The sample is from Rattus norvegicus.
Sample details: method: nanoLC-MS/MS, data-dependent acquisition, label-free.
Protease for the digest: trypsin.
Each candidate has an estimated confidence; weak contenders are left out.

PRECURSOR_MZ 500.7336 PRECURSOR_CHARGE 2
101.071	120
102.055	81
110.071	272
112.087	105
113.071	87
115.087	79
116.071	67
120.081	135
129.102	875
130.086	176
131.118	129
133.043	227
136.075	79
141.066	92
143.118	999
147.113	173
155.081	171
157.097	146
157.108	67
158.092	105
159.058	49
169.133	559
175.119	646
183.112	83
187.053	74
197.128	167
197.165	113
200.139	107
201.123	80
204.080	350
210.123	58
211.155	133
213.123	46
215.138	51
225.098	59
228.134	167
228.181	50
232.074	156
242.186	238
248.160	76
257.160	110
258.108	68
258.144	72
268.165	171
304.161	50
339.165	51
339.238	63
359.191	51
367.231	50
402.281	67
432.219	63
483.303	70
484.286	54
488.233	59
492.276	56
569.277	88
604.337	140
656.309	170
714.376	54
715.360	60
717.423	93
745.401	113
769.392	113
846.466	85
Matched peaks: immonium Q at 101.071, immonium E at 102.055, immonium H at 110.071, immonium R-NH3 at 112.087, a_1 at 133.043, y_1-H2O at 157.108, y_1-NH3 at 158.092, y_1 at 175.119, a_2 at 204.080, b_2 at 232.074, y_2 at 304.161, y_3 at 432.219, y_4 at 569.277, y_5 at 656.309, y_6 at 769.392
Peptide: C[Carbamidomethyl]ALSHQER
Estimated confidence: confident, 99%
Elemental formula: C39H65N15O14S
Precursor error: -3.0 ppm
Intensity explained: 28%
Cleavage: one end was not made by the enzyme